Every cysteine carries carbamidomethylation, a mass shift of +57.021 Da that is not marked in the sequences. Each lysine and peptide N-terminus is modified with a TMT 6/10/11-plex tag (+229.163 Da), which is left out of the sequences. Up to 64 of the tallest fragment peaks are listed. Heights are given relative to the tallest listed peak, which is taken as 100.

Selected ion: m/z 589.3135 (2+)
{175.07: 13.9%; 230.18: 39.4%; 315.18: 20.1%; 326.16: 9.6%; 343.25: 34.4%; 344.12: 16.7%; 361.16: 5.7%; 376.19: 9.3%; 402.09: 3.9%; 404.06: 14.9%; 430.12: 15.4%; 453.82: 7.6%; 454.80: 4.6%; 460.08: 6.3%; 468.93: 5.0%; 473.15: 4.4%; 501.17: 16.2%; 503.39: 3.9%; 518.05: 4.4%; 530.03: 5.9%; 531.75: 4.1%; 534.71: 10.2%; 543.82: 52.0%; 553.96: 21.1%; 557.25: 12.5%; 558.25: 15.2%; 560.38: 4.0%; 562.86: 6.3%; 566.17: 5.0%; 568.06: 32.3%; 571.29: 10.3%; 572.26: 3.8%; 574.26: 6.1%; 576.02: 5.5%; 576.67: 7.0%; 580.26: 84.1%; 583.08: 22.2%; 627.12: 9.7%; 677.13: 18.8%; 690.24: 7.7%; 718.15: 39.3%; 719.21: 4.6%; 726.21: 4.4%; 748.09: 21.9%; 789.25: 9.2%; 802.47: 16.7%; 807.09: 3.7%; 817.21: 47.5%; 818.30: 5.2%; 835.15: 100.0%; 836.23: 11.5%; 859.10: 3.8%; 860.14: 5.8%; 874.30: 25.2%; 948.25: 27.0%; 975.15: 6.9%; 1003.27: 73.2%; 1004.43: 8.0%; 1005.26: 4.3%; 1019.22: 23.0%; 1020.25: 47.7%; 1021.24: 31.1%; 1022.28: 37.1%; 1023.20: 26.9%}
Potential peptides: {"LSAGCVGER": "99%"}
Formula: C45[13C]4H85N14[15N]O16S
Theoretical neutral mass: 1176.6124 Da
Mass error: +0.0 ppm
Share of listed intensity explained: 50%
Protein's organism: Mus musculus
Peak assignments: {"y1": 175.07, "y4": 460.08, "y6": 677.13, "y7": 748.09, "y8": 835.15, "b1": 343.25, "b2": 430.12, "b3": 501.17, "b4": 558.25, "b5": 718.15, "b6": 817.21, "b7": 874.30, "b8": 1003.27, "a1": 315.18, "a2": 402.09, "a3": 473.15, "a5": 690.24, "a6": 789.25, "precursor-H2O^2+": 580.26, "b5 isotope": 719.21, "b6 isotope": 818.30, "y8 isotope": 836.23, "b8 isotope": 1004.43}

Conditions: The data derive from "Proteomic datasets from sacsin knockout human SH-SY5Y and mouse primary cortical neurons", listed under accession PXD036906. Derived from Mus musculus. enzyme=trypsin. Frag. method: CID. Low-resolution MS/MS; allow 0.5 m/z on fragment masses.